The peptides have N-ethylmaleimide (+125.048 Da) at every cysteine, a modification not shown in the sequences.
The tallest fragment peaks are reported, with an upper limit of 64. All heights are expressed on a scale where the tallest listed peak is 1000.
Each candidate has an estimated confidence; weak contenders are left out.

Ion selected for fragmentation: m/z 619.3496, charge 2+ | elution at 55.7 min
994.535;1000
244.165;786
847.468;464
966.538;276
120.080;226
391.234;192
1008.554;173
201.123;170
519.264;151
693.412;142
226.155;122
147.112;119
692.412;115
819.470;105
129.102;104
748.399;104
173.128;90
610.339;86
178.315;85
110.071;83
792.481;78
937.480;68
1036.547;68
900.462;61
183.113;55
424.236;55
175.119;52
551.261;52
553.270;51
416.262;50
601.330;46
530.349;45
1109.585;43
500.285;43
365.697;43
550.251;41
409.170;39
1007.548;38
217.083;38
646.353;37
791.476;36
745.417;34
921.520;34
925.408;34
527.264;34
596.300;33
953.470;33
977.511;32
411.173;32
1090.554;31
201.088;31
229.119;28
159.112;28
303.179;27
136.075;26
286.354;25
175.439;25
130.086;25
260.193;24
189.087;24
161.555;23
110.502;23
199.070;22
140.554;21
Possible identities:
- RTIETFVFPK - 99%
Mods: none; Formula: C59H92N14O15; Theoretical neutral mass: 1236.6867 Da; Matched intensity: 61%; Cleavages seen: 6 of 9
Fragment assignments: 147.112 (y1), 244.165 (y2), 391.234 (y3), 500.285 (b4), 601.330 (b5), 748.399 (b6), 847.468 (b7), 424.236 (b7^2+), 994.535 (b8), 129.102 (y1-H2O), 130.086 (y1-NH3), 226.155 (y2-H2O), 365.697 (b6-H2O^2+), 977.511 (b8-NH3), 819.470 (a7), 966.538 (a8), 610.339 (precursor-H2O^2+), 120.080 (imm. F)

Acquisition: The study covers Yarrowia lipolytica and Rhodotorula toruloides. Experimental condition: strain: IFO0880; material: cells; method: label-free data-dependent acquisition, Orbitrap Fusion Lumos. Enzyme used for proteolysis: trypsin. The technique used to fragment the peptides was HCD.